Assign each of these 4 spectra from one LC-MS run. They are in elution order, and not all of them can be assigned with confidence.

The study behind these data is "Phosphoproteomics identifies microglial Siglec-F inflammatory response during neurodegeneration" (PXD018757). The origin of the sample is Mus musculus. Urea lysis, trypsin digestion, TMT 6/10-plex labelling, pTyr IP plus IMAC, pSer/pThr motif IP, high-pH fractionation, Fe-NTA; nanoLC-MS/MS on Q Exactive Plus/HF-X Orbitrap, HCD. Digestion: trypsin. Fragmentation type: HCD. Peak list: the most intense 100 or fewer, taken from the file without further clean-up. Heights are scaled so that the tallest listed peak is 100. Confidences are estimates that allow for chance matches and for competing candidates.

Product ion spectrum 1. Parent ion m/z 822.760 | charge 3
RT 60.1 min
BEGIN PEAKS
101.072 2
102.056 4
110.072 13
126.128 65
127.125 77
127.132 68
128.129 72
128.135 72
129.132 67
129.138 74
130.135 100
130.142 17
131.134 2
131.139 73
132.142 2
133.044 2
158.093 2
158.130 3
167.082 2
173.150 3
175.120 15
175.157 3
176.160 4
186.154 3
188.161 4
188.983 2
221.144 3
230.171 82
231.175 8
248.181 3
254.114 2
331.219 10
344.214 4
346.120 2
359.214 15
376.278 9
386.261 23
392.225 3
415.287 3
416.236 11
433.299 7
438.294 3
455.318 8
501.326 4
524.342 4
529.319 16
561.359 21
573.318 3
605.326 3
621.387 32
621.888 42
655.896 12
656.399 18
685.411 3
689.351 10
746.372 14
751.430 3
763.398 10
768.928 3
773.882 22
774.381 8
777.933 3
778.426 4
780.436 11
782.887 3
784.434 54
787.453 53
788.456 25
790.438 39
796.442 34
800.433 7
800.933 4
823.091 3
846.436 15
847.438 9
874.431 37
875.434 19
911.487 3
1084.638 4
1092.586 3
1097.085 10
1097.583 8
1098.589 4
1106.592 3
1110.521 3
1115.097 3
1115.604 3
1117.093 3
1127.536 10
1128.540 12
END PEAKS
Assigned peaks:
101.072 → immonium Q
102.056 → immonium E
126.128 → tag reporter
127.125 → tag reporter
127.132 → tag reporter
128.129 → tag reporter
128.135 → tag reporter
129.132 → tag reporter
129.138 → tag reporter
130.135 → tag reporter
130.142 → tag reporter
131.134 → tag reporter
131.139 → tag reporter
132.142 → tag reporter isotope
133.044 → immonium C(cam)
230.171 → tag ion
231.175 → tag ion isotope
331.219 → a1+
346.120 → internal C[Carbamidomethyl]GQ
359.214 → b1+
376.278 → y1+
415.287 → y2-H2O+
416.236 → b2+
433.299 → y2+
501.326 → a3+
529.319 → b3+
561.359 → y4+
621.387 → y8++
621.888 → y8++ isotope
655.896 → y9-H3PO4++
656.399 → y9-H3PO4++ isotope
689.351 → b4+
746.372 → b5+
787.453 → y6+
788.456 → y6+ isotope
846.436 → a6+
847.438 → a6+ isotope
874.431 → b6+
875.434 → b6+ isotope
1127.536 → b9-H3PO4+
1128.540 → b9-H3PO4+ isotope
Rank 1: [TMT6plex]-EGLC[Carbamidomethyl]GQPSS[Phospho]PK[TMT6plex]PEGAGK[TMT6plex]
Estimated confidence: probable, 95%

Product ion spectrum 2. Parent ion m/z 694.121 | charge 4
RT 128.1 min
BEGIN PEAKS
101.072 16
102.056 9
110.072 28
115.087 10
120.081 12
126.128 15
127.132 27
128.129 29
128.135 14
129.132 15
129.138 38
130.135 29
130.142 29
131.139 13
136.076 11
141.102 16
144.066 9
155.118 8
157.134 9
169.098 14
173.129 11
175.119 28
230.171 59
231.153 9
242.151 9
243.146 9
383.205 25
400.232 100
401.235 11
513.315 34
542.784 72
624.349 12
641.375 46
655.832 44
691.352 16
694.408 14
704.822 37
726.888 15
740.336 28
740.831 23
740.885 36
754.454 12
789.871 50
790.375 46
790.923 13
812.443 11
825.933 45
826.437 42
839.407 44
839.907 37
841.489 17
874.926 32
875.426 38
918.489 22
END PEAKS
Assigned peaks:
101.072 → immonium Q
102.056 → immonium E
126.128 → tag reporter
127.132 → tag reporter
128.129 → tag reporter
128.135 → tag reporter
129.132 → tag reporter
129.138 → tag reporter
130.135 → tag reporter
130.142 → tag reporter
131.139 → tag reporter
141.102 → internal PA-CO
169.098 → internal PA
175.119 → y1+
230.171 → tag ion
242.151 → internal LQ
383.205 → y4-NH3+
400.232 → y4+
401.235 → y4+ isotope
513.315 → y5+
542.784 → b8-H3PO4++
624.349 → y6-NH3+
641.375 → y6+
655.832 → b10-H3PO4++
691.352 → b11-H3PO4++
704.822 → b10++
740.336 → b11++
740.831 → b11++ isotope
740.885 → b12-H3PO4++
754.454 → y7+
789.871 → b12++
790.375 → b12++ isotope
825.933 → b14-H3PO4++
826.437 → b14-H3PO4++ isotope
839.407 → b13++
839.907 → b13++ isotope
841.489 → y8+
874.926 → b14++
875.426 → b14++ isotope
918.489 → b6+
Rank 1: [TMT6plex]-NTETSRPS[Phospho]PEAVVALASLQLPAGR
Estimated confidence: probable, 85%
Next best: [TMT6plex]-NT[Phospho]ETSRPSPEAVVALASLQLPAGR (unlikely, 10%)
Localization is not certain.

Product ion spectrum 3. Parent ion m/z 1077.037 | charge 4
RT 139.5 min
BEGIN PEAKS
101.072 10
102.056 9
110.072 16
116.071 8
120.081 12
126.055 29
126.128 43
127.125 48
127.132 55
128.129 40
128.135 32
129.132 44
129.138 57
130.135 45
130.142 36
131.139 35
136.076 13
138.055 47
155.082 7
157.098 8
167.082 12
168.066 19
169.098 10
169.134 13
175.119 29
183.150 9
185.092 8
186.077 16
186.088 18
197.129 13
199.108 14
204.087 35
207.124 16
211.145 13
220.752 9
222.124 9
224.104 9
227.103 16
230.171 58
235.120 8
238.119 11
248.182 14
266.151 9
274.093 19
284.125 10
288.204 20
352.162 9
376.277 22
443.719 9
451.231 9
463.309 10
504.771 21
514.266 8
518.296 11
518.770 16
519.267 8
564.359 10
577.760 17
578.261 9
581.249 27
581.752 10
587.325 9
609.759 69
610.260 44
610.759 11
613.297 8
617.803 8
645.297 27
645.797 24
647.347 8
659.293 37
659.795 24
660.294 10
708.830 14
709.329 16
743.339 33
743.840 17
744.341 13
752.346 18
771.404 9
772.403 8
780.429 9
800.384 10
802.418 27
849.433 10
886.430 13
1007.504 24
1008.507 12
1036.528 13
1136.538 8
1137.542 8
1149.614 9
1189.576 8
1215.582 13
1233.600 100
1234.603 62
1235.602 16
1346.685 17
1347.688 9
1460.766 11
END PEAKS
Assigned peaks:
101.072 → immonium Q
102.056 → immonium E
110.072 → immonium H
126.128 → tag reporter
127.125 → tag reporter
127.132 → tag reporter
128.129 → tag reporter
128.135 → tag reporter
129.132 → tag reporter
129.138 → tag reporter
130.135 → tag reporter
130.142 → tag reporter
131.139 → tag reporter
175.119 → y1+
230.171 → tag ion
284.125 → internal PEG
288.204 → y2+
443.719 → b6++
514.266 → b2+
518.296 → y4+
743.339 → b12-NH3++
743.840 → b12-NH3++ isotope
744.341 → b12-NH3++ 2nd isotope
771.404 → b5+
772.403 → b5+ isotope
849.433 → y7+
886.430 → b6+
1007.504 → y9+
1008.507 → y9+ isotope
1136.538 → y10+
1137.542 → y10+ isotope
1215.582 → y11-H2O+
1233.600 → y11+
1234.603 → y11+ isotope
1235.602 → y11+ 2nd isotope
1346.685 → y12+
1347.688 → y12+ isotope
Rank 1: [TMT6plex]-M[Oxidation]HSAVDC[Carbamidomethyl]NGVVSLVGGPSALTS[Phospho]PVGQLLPEGTTTETEIR
Estimated confidence: possible, 45%
Next best: [TMT6plex]-M[Oxidation]HSAVDC[Carbamidomethyl]NGVVS[Phospho]LVGGPSALTSPVGQLLPEGTTTETEIR (unlikely, 20%); [TMT6plex]-M[Oxidation]HSAVDC[Carbamidomethyl]NGVVSLVGGPS[Phospho]ALTSPVGQLLPEGTTTETEIR (unlikely, 15%); [TMT6plex]-M[Oxidation]HSAVDC[Carbamidomethyl]NGVVSLVGGPSALT[Phospho]SPVGQLLPEGTTTETEIR (unlikely, 10%)
Localization is not certain.

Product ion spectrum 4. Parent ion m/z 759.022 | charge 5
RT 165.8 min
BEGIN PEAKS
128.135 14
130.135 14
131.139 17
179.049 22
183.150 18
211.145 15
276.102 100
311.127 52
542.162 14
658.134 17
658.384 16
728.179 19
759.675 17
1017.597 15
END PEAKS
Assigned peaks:
128.135 → tag reporter
130.135 → tag reporter
131.139 → tag reporter
179.049 → y1+
183.150 → internal PL-CO
211.145 → internal PL
276.102 → y2+
Rank 1: [TMT6plex]-LK[TMT6plex]AEVSSSIYFHK[TMT6plex]PRES[Phospho]PPLLPLGTPC[Carbamidomethyl]
Estimated confidence: unlikely, 20%
Next best: [TMT6plex]-LK[TMT6plex]AEVSSSIYFHK[TMT6plex]PRESPPLLPLGT[Phospho]PC[Carbamidomethyl] (unlikely, 10%); [TMT6plex]-LK[TMT6plex]AEVSSSIY[Phospho]FHK[TMT6plex]PRESPPLLPLGTPC[Carbamidomethyl] (unlikely, 10%); [TMT6plex]-LK[TMT6plex]AEVSSS[Phospho]IYFHK[TMT6plex]PRESPPLLPLGTPC[Carbamidomethyl] (unlikely, 5%)
Localization is not certain.